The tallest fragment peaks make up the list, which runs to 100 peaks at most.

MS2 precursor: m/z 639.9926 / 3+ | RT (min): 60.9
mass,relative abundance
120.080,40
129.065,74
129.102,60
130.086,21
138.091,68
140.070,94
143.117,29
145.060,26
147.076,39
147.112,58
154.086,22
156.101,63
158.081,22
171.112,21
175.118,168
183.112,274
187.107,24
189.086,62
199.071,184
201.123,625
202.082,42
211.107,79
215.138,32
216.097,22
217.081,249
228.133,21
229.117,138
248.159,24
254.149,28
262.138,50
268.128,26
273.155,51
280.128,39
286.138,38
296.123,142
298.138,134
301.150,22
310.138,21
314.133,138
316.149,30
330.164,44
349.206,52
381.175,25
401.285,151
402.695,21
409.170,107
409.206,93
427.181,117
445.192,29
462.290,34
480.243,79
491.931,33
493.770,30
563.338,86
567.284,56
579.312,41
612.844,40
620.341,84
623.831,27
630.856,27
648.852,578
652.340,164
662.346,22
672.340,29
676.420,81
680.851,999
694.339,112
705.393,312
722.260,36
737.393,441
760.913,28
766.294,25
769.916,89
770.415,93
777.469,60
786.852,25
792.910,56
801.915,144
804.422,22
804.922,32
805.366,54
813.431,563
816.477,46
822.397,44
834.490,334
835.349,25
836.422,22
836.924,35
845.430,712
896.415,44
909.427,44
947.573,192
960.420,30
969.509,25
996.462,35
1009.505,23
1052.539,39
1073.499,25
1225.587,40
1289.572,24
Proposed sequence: EVSELGGLM[Oxidation]ANREDILR
ID confidence: 99%
Mods: oxidation on M9
Elemental formula: C79H136N24O29S
Explained intensity: 64%
Bonds covered: 10 of 16
Protein match: Putative phosphate transport regulator (NVIE_0472, A0A060HGD1)
Location: 71-87
Ion assignments: [(143.117, "int. LG-CO"), (171.112, "int. LG"), (175.118, "y1"), (187.107, "int. VS"), (189.086, "int. SE-CO"), (199.071, "int. SE-H2O"), (201.123, "a2"), (211.107, "b2-H2O"), (217.081, "int. SE"), (228.133, "int. LGG"), (229.117, "b2"), (298.138, "b3-H2O"), (316.149, "b3"), (330.164, "int. SEL"), (401.285, "y3"), (427.181, "b4-H2O"), (445.192, "b4"), (493.770, "y8^2"), (567.284, "y9^2"), (620.341, "y11-CH4SO^2"), (623.831, "y10^2"), (648.852, "y12-CH4SO^2"), (652.340, "y11^2"), (672.340, "y12-NH3^2"), (680.851, "y12^2"), (705.393, "y13-CH4SO^2"), (737.393, "y13^2"), (769.916, "y14-CH4SO^2"), (770.415, "y14-CH4SO^2 iso1"), (792.910, "y14-H2O^2"), (801.915, "y14^2"), (813.431, "y15-CH4SO^2"), (836.422, "y15-H2O^2"), (836.924, "y15-NH3^2"), (845.430, "y15^2"), (969.509, "y8-NH3")]

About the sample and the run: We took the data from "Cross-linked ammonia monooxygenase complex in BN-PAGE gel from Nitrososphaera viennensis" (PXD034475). In terms of species, the sample is from Nitrososphaera viennensis EN76. Sample details: strain: EN76; material: membrane protein complex (ammonia monooxygenase band); treatment: DSSO cross-linking; medium: freshwater medium with ammonium chloride and pyruvate, continuous culture; extract: DDM membrane extract, BN-PAGE band 7. The sample was digested using trypsin. Mass spectrometer: Q Exactive HF. Fragmentation method: HCD.